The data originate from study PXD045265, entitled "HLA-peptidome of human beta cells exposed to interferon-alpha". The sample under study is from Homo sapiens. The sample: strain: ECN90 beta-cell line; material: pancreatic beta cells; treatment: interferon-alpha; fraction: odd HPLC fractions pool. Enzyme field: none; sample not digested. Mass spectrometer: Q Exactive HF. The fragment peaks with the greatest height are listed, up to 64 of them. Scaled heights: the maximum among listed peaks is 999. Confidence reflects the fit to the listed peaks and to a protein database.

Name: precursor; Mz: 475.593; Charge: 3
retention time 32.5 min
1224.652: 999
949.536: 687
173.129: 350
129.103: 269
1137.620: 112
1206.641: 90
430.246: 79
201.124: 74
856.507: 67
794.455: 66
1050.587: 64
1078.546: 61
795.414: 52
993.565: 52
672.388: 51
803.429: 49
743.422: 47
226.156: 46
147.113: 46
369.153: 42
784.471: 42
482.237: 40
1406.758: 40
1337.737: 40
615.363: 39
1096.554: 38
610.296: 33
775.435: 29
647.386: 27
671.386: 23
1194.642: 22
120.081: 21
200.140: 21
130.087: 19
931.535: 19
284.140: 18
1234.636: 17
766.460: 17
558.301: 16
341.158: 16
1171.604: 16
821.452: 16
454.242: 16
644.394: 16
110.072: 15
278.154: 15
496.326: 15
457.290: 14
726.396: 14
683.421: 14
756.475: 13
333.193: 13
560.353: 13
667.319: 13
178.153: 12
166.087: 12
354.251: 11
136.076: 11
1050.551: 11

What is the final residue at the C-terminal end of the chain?
K, lysine.

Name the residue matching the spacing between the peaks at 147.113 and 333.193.
With a residue mass of 186.079, tryptophan (W) matches the gap of 186.080.

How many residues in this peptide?
The peptide is 13 residues long.

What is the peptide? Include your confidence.
SLSSGHLQGKPWK
Reliability: 99%

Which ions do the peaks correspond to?
1224.652 [y11], 173.129 [a2], 129.103 [y1-18], 1137.620 [y10], 1206.641 [y11-18], 430.246 [y3], 201.124 [b2], 856.507 [y7], 1050.587 [y9], 993.565 [y8], 743.422 [y6], 226.156 [internal-KP], 147.113 [y1], 369.153 [internal-SSGH], 1337.737 [y12], 615.363 [y5], 130.087 [y1-17], 284.140 [internal-PW], 110.072 [immonium H], 726.396 [y6-17], 333.193 [y2]

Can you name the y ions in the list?
y1, y2, y3, y5, y6, y7, y8, y9, y10, y11 and y12.

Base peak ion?
The peak at m/z 1224.652 is assigned to y11, which represents the last 11 residues (SSGHLQGKPWK), charge 1+.

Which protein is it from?
Centrosomal protein of 41 kDa (CEP41, Q9BYV8), residues 361 to 373.

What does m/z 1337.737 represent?
The peak at m/z 1337.737 belongs to y12, i.e. the last 12 residues (LSSGHLQGKPWK), charge 1+.